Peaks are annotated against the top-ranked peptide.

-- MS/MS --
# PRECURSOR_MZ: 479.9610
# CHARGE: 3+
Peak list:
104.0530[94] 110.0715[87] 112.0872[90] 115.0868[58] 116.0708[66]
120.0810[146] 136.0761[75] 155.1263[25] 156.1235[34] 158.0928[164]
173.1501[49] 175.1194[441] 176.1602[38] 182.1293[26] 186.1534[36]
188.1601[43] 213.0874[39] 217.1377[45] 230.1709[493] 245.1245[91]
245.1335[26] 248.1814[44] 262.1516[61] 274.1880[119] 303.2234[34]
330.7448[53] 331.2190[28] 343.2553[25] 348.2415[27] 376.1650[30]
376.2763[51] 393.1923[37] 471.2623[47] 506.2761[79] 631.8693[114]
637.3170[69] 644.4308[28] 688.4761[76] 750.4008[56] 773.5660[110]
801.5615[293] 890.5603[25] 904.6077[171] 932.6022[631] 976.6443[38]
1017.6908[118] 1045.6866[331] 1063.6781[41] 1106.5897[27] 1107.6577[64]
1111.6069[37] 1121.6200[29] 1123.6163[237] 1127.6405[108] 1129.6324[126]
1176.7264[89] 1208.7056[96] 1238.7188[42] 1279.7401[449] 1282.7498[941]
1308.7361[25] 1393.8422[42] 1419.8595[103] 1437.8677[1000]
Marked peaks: 175.1194 -> y1 +R; 262.1516 -> y2 +S; 393.1923 -> y3 +M; 506.2761 -> y4 +L; 637.3170 -> y5 +M; 750.4008 -> y6 +L; 1107.6577 -> y7 +K(+229.16); 331.2190 -> b1 +(+229.16)-T; 688.4761 -> b2 +K(+229.16); 801.5615 -> b3 +L; 932.6022 -> b4 +M; 1045.6866 -> b5 +L; 1176.7264 -> b6 +M; 158.0928 -> y1-NH3; 245.1245 -> y2-NH3; 376.1650 -> y3-NH3; 303.2234 -> a1; 773.5660 -> a3; 904.6077 -> a4; 1017.6908 -> a5; 1437.8677 -> p; 104.0530 -> imm M; 112.0872 -> imm R-NH3; 230.1709 -> intact tag
Peptide candidates: {"(+229.16)-TK(+229.16)LMLMSR": "very high"}
Calculated mass: 1436.8613 Da; Intensity explained: 56%; From protein: RNA-binding protein FXR1 (FXR1, P51114); Protein's organism: Homo sapiens; Measured neutral mass: 1436.861 Da; Order not fixed by the main ion series: none

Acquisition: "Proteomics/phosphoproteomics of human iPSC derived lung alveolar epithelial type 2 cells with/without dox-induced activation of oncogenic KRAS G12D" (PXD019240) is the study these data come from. The sample material stems from Homo sapiens. Recorded for this sample: strain: iPSC line with NKX2-1 GFP and SFTPC tdTomato reporters; material: iPSC-derived alveolar epithelial type 2 cells; genotype: doxycycline-inducible KRAS G12D in AAVS1; extract: whole proteome; tmt mix: doxycycline vs vehicle. The protein sample was treated with trypsin for digestion. Recorded on Q Exactive HF-X. These are deconvoluted peaks, so an ion of higher charge, the precursor included, can appear at its 1+ m/z.